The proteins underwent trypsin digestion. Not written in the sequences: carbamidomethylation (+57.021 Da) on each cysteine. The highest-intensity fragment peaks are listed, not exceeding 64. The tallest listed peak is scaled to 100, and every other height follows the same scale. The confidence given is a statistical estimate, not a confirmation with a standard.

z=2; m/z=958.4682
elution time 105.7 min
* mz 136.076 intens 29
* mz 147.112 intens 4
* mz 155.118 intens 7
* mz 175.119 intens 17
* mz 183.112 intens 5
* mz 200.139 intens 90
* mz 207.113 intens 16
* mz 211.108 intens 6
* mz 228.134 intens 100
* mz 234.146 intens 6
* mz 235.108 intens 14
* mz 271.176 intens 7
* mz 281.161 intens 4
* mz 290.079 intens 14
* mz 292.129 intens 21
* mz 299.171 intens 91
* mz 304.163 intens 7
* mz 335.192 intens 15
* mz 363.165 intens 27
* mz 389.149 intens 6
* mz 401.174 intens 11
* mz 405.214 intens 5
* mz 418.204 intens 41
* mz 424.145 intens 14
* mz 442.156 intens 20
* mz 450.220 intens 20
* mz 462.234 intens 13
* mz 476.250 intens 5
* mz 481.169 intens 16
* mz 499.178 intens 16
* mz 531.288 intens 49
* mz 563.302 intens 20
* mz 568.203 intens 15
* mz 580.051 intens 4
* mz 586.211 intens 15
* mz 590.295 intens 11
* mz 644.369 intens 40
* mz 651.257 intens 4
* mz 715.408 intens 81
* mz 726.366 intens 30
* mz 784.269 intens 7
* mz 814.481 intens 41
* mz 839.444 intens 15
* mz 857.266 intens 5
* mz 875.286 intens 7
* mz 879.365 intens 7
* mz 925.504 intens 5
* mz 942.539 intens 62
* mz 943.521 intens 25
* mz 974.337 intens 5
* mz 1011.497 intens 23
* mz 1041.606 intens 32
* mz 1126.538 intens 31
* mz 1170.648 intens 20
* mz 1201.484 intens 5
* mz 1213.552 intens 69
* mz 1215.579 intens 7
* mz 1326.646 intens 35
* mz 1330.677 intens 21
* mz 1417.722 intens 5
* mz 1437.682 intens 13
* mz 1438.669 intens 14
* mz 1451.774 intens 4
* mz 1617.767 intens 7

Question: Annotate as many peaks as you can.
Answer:
147.112: y1 +K
234.146: y2 +S
335.192: y3 +T
450.220: y4 +D
563.302: y5 +L
726.366: y6 +Y
839.444: y7 +I
1011.497: y9 +GD
1617.767: y14
228.134: b2 +NI
299.171: b3 +A
462.234: b4 +Y
1437.682: y13-NH3
211.108: b2-NH3
281.161: b3-H2O
200.139: a2
271.176: a3
136.076: immonium Y

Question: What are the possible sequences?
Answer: NIAYEISNGDIYLDTSK (0.99)

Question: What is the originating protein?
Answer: Cysteinyl-tRNA synthetase (cysS, Q8GJS0, Helicobacter pylori), residues 93 to 109.

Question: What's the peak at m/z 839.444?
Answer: m/z 839.444, ion y7, the last 7 residues (IYLDTSK), charge 1+.

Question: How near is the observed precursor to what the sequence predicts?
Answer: The calculated m/z is 958.4678, so the error is +0.4 ppm.